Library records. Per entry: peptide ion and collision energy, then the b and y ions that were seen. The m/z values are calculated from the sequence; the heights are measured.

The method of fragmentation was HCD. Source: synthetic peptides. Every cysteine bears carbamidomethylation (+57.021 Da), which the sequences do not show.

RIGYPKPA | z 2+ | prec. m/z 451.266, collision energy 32
<187.1077, 999> (y2)
<715.4250, 799> (b6)
<490.2773, 390> (b4)
<406.7425, 80> (b7^2)
<587.3300, 50> (b5)
<327.2139, 40> (b3)
<315.2027, 10> (y3)

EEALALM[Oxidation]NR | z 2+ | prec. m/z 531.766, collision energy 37
<620.3185, 999> (y5)
<549.2814, 599> (y4)
<259.0925, 542> (b2)
<436.1973, 328> (y3)
<330.1296, 257> (b3)
<733.4025, 228> (y6)
<289.1619, 185> (y2)
<804.4396, 185> (y7)
<175.1190, 171> (y1)
<275.1443, 43> (y4^2)
<310.6629, 29> (y5^2)
<367.2049, 29> (y6^2)
<443.2137, 14> (b4)

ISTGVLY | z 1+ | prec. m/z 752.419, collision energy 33
<458.2609, 999> (b5)
<295.1652, 619> (y2)
<359.1925, 500> (b4)
<201.1234, 260> (b2)
<182.0812, 120> (y1)
<571.3450, 80> (b6)
<552.3028, 60> (y5)
<302.1711, 30> (b3)

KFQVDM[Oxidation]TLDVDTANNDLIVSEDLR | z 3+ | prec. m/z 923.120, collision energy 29
<718.3730, 999> (y6)
<619.3046, 743> (y5)
<831.4570, 615> (y7)
<288.2030, 563> (y2)
<944.5411, 333> (y8)
<1094.5187, 282> (b9)
<1287.6539, 282> (y11)
<1059.5681, 230> (y9)
<1173.6110, 205> (y10)
<1193.5870, 205> (b10)
<175.1190, 179> (y1)
<618.3246, 154> (b5)
<866.4077, 154> (b7)
<979.4918, 154> (b8)
<503.2976, 128> (b4)
<404.2292, 102> (b3)
<705.3345, 102> (b12^2)
<765.3600, 102> (b6)
<1358.6910, 102> (y12)
<403.2299, 77> (y3)
<532.2725, 77> (y4)
<547.7630, 77> (b9^2)
<912.4094, 77> (b16^2)
<1308.6140, 77> (b11)
<276.1707, 51> (b2)
<951.4762, 51> (y17^2)

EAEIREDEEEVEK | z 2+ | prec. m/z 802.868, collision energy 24
<638.3068, 999> (y10^2)
<1458.6230, 919> (b12)
<1329.5804, 869> (b11)
<276.1554, 689> (y2)
<1230.5121, 629> (b10)
<147.1128, 509> (y1)
<615.7596, 470> (b10^2)
<738.3466, 450> (y12^2)
<375.2238, 440> (y3)
<1101.4695, 420> (b9)
<843.3843, 370> (b7)
<762.3516, 340> (y6)
<504.2664, 330> (y4)
<633.3090, 180> (y5)
<599.3148, 120> (b5)
<729.8152, 110> (b12^2)
<972.4269, 100> (b8)

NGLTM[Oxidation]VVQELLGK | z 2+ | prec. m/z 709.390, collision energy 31
<786.4720, 999> (y7)
<285.1557, 899> (b3)
<172.0717, 869> (b2)
<1133.6234, 809> (y10)
<204.1343, 799> (y2)
<885.5404, 599> (y8)
<687.4036, 529> (y6)
<1032.5758, 500> (y9)
<317.2183, 470> (y3)
<430.3024, 260> (y4)
<559.3450, 220> (y5)
<386.2034, 200> (b4)
<567.3154, 200> (y10^2)
<147.1128, 80> (y1)
<632.3073, 70> (b6)
<988.4768, 60> (b9)

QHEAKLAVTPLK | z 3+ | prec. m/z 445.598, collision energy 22
<628.4028, 999> (y6)
<557.3657, 856> (y5)
<147.1128, 571> (y1)
<458.2973, 571> (y4)
<470.8131, 571> (y9^2)
<535.3344, 571> (y10^2)
<357.2496, 428> (y3)
<371.2471, 428> (y7^2)
<603.8639, 285> (y11^2)
<741.4869, 285> (y7)